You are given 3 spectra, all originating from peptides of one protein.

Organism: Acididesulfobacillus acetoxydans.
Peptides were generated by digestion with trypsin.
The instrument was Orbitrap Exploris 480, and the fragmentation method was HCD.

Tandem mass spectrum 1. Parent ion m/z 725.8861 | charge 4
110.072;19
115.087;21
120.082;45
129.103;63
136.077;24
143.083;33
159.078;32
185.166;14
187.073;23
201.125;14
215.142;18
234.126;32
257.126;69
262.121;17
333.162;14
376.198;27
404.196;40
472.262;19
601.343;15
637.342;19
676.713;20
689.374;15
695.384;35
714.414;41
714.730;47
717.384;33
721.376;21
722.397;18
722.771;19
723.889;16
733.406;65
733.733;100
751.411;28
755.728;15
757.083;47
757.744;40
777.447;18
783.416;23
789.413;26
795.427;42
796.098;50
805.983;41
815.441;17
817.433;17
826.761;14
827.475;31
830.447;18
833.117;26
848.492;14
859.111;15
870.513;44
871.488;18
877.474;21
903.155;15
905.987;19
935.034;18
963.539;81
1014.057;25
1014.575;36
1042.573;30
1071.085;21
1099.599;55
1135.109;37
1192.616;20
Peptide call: AANFLDAGGGTGEEGTAKALELILSRNPK
Match confidence: 0.99
Close rivals: none
Annotation: 115.087 = a2 | 120.082 = F immonium | 129.103 = y1-H2O | 143.083 = b2 | 159.078 = int. GT | 187.073 = int. DA | 201.125 = int. LS | 234.126 = int. NF-CO | 257.126 = b3 | 262.121 = int. NF | 376.198 = a4 | 404.196 = b4 | 601.343 = y5 | 695.384 = y20³⁺ | 714.414 = y6 | 721.376 = parent-H2O⁴⁺ | 733.406 = y22³⁺ | 757.083 = y23³⁺ | 795.427 = y24³⁺ | 805.983 = y15²⁺ | 833.117 = y25³⁺ | 870.513 = y16²⁺ | 935.034 = y17²⁺ | 963.539 = y18²⁺ | 1014.057 = y19²⁺ | 1042.573 = y20²⁺ | 1071.085 = y21²⁺ | 1099.599 = y22²⁺ | 1135.109 = y23²⁺ | 1192.616 = y24²⁺

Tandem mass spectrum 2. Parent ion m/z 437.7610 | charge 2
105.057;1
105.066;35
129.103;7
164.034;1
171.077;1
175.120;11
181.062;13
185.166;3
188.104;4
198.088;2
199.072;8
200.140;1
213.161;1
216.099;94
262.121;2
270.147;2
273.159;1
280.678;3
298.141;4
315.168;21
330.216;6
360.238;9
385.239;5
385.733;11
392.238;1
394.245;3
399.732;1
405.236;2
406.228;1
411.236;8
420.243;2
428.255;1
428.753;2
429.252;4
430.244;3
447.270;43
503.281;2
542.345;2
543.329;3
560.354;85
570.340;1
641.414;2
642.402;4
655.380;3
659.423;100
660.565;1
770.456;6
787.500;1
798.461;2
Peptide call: SQVLSGKR
Match confidence: 0.99
Close rivals: none
Annotation: 175.120 = y1 | 185.166 = int. VL-CO | 188.104 = a2 | 198.088 = b2-H2O | 199.072 = b2-NH3 | 213.161 = int. VL | 216.099 = b2 | 273.159 = int. SGK | 280.678 = y5²⁺ | 298.141 = b3-NH3 | 315.168 = b3 | 330.216 = y6²⁺ | 360.238 = y3 | 385.239 = y7-H2O²⁺ | 385.733 = y7-NH3²⁺ | 394.245 = y7²⁺ | 428.255 = b4 | 428.753 = parent-H2O²⁺ | 429.252 = parent-NH3²⁺ | 430.244 = y4-NH3 | 447.270 = y4 | 542.345 = y5-H2O | 543.329 = y5-NH3 | 560.354 = y5 | 641.414 = y6-H2O | 642.402 = y6-NH3 | 659.423 = y6 | 770.456 = y7-NH3

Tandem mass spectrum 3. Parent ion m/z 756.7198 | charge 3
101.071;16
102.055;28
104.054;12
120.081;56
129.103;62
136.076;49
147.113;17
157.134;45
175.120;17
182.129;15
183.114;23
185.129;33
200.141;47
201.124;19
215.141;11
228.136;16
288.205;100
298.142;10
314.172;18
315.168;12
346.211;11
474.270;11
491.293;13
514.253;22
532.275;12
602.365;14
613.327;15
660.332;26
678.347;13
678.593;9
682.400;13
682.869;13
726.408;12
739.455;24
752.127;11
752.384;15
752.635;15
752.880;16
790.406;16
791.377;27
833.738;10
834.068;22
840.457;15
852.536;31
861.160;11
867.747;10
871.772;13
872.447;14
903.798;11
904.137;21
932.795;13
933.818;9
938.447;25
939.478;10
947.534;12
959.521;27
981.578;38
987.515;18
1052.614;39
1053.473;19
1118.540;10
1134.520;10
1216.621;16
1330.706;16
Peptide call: AILREVGIEAYDFMQDAAQK
Match confidence: 0.99
Close rivals: none
Annotation: 101.071 = Q immonium | 102.055 = E immonium | 104.054 = M immonium | 120.081 = F immonium | 129.103 = y1-H2O | 136.076 = Y immonium | 147.113 = y1 | 157.134 = a2 | 185.129 = b2 | 314.172 = int. IEA | 346.211 = y3 | 491.293 = b9²⁺ | 532.275 = y5 | 660.332 = y6 | 739.455 = b7 | 791.377 = y7 | 852.536 = b8 | 938.447 = y8 | 981.578 = b9 | 1052.614 = b10 | 1053.473 = y9 | 1330.706 = b12
Probable second peptide in the scan: QVSPLDDEFAKDVSEFGSLDELKADIR, 4+, precursor 756.63. Ions: 175.120 = y1 | 228.136 = b2 | 288.205 = y2 | 315.168 = b3 | 474.270 = y4 | 602.365 = y5 | 959.521 = y8

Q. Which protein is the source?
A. Succinate--CoA ligase [ADP-forming] subunit beta (sucC, A0A8S0WFY4).

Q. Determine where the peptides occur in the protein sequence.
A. SQVLSGKR (46-53), AANFLDAGGGTGEEGTAKALELILSRNPK (270-298), AILREVGIEAYDFMQDAAQK (345-364).

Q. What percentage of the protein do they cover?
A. Of the 371 residues in the protein, the peptides cover 57, or 15%.